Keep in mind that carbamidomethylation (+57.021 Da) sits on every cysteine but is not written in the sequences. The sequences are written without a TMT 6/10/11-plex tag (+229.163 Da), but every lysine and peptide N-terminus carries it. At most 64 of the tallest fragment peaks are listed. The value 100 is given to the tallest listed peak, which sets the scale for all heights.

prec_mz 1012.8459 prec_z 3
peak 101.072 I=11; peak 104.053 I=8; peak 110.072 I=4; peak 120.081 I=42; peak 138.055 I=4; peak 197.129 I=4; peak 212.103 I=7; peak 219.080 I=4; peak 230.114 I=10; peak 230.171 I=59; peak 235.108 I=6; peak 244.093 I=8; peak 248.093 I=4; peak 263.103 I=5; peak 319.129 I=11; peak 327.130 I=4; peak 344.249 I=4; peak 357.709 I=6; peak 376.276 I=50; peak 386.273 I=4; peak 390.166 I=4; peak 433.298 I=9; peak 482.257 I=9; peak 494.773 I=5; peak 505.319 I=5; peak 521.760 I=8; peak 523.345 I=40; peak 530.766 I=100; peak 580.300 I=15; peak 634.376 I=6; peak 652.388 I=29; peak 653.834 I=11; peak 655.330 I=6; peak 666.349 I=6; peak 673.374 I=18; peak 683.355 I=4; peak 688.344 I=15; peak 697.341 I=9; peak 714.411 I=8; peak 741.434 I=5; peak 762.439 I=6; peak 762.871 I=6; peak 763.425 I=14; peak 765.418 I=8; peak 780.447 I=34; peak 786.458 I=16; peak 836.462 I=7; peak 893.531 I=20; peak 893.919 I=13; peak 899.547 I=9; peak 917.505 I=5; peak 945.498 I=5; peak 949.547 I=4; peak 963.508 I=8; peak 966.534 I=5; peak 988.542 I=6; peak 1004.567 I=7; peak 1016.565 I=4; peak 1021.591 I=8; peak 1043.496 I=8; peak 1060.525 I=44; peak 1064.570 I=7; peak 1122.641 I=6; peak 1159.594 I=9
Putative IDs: {"RAGAEGSSN[Deamidated]VFSMFDQTQIQEFK": "99%"}
Modifications: deamidation on N9; Calculated mass: 3035.5064 Da; Precursor error: +3.1 ppm; Explained intensity: 77%; Backbone bonds with an ion: 15 of 22; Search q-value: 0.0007
Matched peaks:
101.072: Q immonium
104.053: M immonium
120.081: F immonium
212.103: internal-QT-H2O
219.080: internal-SM
230.114: internal-QT
230.171: intact tag
235.108: internal-FS
244.093: internal-DQ
263.103: internal-FD
357.709: b5++
376.276: y1
386.273: b1
521.760: b9-H2O++
523.345: y2
530.766: b9++
580.300: b10++
634.376: y3-H2O
652.388: y3
653.834: b11++
688.344: b12-H2O++
714.411: b5
762.439: y4-H2O
762.871: b13++
763.425: y4-NH3
780.447: y4
893.531: y5
893.919: b15++
917.505: a8
945.498: b8
1004.567: y6-NH3
1021.591: y6
1043.496: b9-NH3
1060.525: b9
1122.641: y7
1159.594: b10

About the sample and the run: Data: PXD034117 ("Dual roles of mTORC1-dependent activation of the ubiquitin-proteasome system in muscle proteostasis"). The biological source of the sample is Mus musculus. Conditions of this sample: material: skeletal muscle. Digestion of the proteins employed trypsin. Mass spectrometer: Q Exactive HF.